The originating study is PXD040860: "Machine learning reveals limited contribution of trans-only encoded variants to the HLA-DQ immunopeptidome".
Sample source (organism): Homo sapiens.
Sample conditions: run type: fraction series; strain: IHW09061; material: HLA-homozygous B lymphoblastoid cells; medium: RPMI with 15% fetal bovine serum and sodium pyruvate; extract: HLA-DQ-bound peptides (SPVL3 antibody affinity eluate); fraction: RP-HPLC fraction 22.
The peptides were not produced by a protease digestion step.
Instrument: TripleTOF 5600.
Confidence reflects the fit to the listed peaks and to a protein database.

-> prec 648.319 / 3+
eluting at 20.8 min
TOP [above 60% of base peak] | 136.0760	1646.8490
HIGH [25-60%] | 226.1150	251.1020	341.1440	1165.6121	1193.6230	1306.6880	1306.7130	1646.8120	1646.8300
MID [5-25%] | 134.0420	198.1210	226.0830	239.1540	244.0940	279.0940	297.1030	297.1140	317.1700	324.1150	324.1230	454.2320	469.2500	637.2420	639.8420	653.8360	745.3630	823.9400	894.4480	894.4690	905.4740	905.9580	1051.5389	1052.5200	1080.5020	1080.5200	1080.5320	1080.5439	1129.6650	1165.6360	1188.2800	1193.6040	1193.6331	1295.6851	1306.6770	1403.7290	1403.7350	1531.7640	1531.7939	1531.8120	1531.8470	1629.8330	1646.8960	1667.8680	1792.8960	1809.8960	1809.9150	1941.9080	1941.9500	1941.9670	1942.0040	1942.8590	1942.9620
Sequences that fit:
- DKDEIRHWILPQDYD | 99%
Modified residues: none
Intensity explained: 45%
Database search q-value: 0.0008
Protein match: Reticulocalbin-1 (RCN1, Q15293)
Position in protein: 265-279
Precursor neutral mass: 1941.935 Da
Residues the ladder does not order: D1-H7
Assignments:
ion	m/z
Y immonium	136.0760
b(13)	1646.8300
b(10)	1306.6880
b(3)-H2O	341.1440
a(9)	1165.6121
b(2)-H2O	226.1150
b(13)(2+)	823.9400
b(9)	1193.6040
b(12)	1531.7939
y(2)-H2O	279.0940
b(8)	1080.5200
b(10)(2+)	653.8360
b(14)	1809.8960
b(7)	894.4480
a(8)	1052.5200
y(2)	297.1030
y(1)	134.0420
int. LPQD	454.2320
b(13)-NH3	1629.8330
b(14)-NH3	1792.8960
int. QD	244.0940
y(14)-NH3(2+)	905.9580
y(5)	637.2420
b(11)	1403.7350
b(14)(2+)	905.4740